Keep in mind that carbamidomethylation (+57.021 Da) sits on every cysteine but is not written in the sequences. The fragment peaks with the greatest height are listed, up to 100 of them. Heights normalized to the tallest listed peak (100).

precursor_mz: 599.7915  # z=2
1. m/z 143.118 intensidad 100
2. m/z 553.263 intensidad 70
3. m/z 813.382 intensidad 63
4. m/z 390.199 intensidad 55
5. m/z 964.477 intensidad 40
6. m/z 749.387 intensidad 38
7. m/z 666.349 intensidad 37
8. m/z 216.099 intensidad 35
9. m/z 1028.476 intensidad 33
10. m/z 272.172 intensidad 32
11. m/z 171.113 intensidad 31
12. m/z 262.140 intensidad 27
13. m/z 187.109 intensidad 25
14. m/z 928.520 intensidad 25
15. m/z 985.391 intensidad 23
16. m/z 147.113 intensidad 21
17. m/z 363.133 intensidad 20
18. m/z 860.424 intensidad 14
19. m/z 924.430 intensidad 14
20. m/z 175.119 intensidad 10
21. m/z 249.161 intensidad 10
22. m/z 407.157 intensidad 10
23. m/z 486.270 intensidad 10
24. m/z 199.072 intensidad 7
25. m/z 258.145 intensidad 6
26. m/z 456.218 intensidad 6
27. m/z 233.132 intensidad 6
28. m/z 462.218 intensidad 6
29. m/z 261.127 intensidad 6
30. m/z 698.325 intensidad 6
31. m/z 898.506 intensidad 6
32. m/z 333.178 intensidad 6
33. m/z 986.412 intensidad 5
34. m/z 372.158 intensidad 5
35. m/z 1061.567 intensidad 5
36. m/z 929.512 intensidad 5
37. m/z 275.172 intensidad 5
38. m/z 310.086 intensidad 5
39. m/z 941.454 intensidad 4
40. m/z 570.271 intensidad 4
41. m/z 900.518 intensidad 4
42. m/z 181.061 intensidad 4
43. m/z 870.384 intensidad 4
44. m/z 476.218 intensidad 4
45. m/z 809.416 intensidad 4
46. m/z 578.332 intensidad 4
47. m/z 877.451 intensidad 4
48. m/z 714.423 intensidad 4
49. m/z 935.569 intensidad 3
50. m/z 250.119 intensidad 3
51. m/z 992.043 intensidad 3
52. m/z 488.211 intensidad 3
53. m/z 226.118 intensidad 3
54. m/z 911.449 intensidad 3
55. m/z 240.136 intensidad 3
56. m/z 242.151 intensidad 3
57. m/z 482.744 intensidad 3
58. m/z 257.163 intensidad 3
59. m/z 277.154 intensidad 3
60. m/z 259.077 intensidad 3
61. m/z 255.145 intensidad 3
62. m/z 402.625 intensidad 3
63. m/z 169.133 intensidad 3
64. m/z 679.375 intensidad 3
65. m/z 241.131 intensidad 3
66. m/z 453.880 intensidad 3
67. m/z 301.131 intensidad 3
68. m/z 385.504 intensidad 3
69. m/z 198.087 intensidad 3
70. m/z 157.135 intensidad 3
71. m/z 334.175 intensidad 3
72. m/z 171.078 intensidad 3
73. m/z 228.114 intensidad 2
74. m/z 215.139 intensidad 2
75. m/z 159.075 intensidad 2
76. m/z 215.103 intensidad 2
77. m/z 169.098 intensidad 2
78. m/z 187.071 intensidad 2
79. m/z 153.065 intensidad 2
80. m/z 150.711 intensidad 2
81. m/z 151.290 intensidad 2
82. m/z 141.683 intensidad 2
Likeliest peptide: GISQM[Oxidation]IYGADK - confident, 99%
Chemical formula: C51H83N13O18S
Calculated mass: 1197.5700 Da
Precursor mass error: -1.3 ppm
Order taken from the database: G1-I2
Matched peaks: 147.113 y1, 262.140 y2, 333.178 y3, 390.199 y4, 553.263 y5, 666.349 y6, 813.382 y7, 1028.476 y9, 171.113 b2, 258.145 b3, 749.387 y7-CH4SO, 462.218 y8-H2O^2+, 964.477 y9-CH4SO, 240.136 b3-H2O, 143.118 a2, 159.075 int AD-CO, 187.071 int AD, 198.087 int SQ-H2O, 216.099 int SQ, 233.132 int M[Oxidation]I-CO, 249.161 int IY-CO, 261.127 int M[Oxidation]I, 277.154 int IY, 334.175 int IYG, 363.133 int SQM[Oxidation], 407.157 int YGAD, 476.218 int ISQM[Oxidation]

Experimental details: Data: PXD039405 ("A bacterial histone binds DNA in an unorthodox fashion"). Experimental condition: organism: Bdellovibrio bacteriovorus; material: cells; extract: whole cell extract; method: Q Exactive, HCD, 120 min gradient. Digestion enzyme: trypsin. Fragmented using HCD.